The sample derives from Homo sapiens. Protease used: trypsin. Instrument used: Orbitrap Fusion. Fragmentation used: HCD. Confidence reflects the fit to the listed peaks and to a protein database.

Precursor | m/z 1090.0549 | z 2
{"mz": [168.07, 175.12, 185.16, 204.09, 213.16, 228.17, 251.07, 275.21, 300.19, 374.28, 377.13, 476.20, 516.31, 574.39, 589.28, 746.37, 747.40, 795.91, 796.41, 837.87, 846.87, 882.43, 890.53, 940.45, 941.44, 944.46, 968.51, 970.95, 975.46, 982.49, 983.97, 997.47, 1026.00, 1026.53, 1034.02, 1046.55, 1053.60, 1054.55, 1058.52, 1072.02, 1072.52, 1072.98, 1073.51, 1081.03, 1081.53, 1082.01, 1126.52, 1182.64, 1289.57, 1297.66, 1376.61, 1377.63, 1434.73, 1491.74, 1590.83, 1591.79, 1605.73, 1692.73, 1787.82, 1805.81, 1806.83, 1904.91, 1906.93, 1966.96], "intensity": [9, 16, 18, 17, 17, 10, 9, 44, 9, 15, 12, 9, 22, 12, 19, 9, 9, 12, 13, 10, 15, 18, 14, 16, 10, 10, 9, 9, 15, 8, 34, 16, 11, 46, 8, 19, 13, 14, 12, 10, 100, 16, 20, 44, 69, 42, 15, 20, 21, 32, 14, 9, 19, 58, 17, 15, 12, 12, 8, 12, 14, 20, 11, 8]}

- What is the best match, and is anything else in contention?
  1. IVSSSDVGHDEYSTQSLVKK | high, 99%

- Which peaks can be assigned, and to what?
  185.16 a2
213.16 b2
228.17 internal VK
275.21 y2
300.19 b3
374.28 y3
377.13 internal SSSD
574.39 y5
589.28 b6
746.37 y13++
795.91 y14++
796.41 y14++ isotope
837.87 b16-H2O++
846.87 b16++
882.43 b9
890.53 y8
940.45 y17++
975.46 y18-NH3++
983.97 y18++
997.47 b10
1053.60 y9
1081.03 precursor-H2O++
1081.53 precursor-NH3++
1126.52 b11
1182.64 y10
1289.57 b12
1297.66 y11
1376.61 b13
1434.73 y12
1491.74 y13
1590.83 y14
1605.73 b15
1692.73 b16
1787.82 b17-H2O
1805.81 b17
1904.91 b18
1966.96 y18

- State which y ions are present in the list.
  y2, y3, y5, y8, y9, y10, y11, y12, y13, y14, y17 and y18.

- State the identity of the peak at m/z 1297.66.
  At m/z 1297.66 the ion is y11, which denotes the last 11 residues (DEYSTQSLVKK), charge 1+.